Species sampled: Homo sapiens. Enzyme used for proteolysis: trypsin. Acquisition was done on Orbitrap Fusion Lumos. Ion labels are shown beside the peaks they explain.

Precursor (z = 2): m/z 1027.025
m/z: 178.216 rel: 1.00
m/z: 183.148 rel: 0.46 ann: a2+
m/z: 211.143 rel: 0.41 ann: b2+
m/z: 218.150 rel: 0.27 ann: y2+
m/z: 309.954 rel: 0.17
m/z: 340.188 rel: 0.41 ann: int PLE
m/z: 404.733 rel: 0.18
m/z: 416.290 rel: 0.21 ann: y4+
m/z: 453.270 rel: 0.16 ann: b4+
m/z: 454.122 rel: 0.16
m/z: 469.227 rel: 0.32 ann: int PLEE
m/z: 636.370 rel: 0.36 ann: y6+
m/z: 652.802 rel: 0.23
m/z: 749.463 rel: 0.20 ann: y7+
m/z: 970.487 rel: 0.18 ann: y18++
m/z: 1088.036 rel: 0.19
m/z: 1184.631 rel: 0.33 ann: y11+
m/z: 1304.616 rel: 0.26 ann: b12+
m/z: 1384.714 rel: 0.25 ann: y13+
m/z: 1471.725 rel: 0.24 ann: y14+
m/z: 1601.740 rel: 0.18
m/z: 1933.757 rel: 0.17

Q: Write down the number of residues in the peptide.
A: Residues: 19.

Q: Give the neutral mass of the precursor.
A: M = (m/z − 1.00728) × 2 = 2052.035 Da.

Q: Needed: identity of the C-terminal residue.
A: Lysine, K.

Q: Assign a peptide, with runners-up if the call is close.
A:
1) IPLEESAESSNFIGYVVAK	very strong, 98%

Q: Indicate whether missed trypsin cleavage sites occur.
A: None were missed.

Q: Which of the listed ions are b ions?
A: b2, b4 and b12.

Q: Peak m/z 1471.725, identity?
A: m/z: 1471.725 | Ion: y14+ | Description: the last 14 residues (SAESSNFIGYVVAK), charge 1+

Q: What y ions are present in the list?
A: y2, y4, y6, y7, y11, y13, y14 and y18.